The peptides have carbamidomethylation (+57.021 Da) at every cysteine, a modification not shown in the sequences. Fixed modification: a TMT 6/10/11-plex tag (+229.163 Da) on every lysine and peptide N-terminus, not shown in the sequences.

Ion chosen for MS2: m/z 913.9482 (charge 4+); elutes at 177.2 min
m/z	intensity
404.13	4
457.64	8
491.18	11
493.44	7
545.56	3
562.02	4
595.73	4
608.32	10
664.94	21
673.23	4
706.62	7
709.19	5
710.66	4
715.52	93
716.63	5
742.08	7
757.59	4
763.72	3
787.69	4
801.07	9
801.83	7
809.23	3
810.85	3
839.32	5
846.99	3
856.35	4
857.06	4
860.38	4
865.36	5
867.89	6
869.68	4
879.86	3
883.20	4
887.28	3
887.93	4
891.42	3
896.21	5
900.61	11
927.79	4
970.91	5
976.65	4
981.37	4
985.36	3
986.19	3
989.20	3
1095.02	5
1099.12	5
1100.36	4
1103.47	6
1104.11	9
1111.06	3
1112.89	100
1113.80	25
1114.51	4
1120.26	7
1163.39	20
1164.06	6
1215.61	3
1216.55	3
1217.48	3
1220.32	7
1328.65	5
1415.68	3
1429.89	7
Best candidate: DSLQQIADDLTPDADPSLLAQCAEFFASTQR (99%)
Elemental formula: C154[13C]4H247N40[15N]O56S
Matched intensity: 51%
Bond coverage: 6 of 30
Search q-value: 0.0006
Protein: Intraflagellar transport particle protein (PAPYR_13509, A0ABQ8U097)
Location: 130-160
Taxon: Paratrimastix pyriformis
Neutral mass: 3651.764 Da
Order not fixed by the main ion series: D1-D9, P12-L19, A20-Q21, C22-A27, S28-R31
Peak annotations: y4 491.18 | b9++ 608.32 | b10++ 664.94 | b11++ 715.52 | y20++ 1112.89 | y21++ 1163.39 | b9 1215.61 | y10 1216.55 | y10 13C 1217.48 | b10 1328.65 | y12 1415.68 | b11 1429.89

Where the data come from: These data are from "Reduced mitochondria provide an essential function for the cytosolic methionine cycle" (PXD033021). The sample analysed here came from Paratrimastix pyriformis. The sample: material: cells; tmt channels: differential centrifugation subcellular fractions (LOPIT). Enzyme used for proteolysis: trypsin. Mass spectrometer: Orbitrap Fusion. Fragmentation method: CID. Fragment masses are of low resolution, good to about 0.5 m/z.